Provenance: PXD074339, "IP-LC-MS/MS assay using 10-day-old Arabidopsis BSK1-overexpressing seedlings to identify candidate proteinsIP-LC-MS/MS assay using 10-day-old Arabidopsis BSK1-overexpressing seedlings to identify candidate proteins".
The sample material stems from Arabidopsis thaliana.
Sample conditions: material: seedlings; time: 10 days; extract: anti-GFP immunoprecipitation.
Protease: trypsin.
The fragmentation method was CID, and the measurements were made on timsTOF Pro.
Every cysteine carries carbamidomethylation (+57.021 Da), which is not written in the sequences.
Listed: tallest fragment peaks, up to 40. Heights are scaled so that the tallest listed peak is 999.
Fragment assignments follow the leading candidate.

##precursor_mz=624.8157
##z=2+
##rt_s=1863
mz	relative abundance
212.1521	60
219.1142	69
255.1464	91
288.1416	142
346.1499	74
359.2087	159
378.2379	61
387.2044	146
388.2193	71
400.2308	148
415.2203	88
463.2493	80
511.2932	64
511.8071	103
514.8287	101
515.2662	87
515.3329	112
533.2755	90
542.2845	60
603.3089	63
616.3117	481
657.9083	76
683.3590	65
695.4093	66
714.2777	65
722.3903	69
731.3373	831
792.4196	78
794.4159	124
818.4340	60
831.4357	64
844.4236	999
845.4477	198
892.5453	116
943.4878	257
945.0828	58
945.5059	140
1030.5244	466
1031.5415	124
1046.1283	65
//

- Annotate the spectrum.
  y(3)+	400.2308
y(4)+	515.2662
y(5)+	616.3117
y(6)+	731.3373
y(7)+	844.4236
y(8)+	943.4878
y(9)+	1030.5244
b(2)+	219.1142
y(2)-NH3+	255.1464
y(8)-H2O++	463.2493
y(10)-H2O++	542.2845
b(3)-H2O+	288.1416
b(4)-H2O+	387.2044
internal SVLD	415.2203

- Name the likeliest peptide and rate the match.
  1. FASVLDTDQPR (0.99)

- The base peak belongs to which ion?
  That peak, m/z 844.4236, is y(7)+: the last 7 residues (LDTDQPR), charge 1+.

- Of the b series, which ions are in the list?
  b2.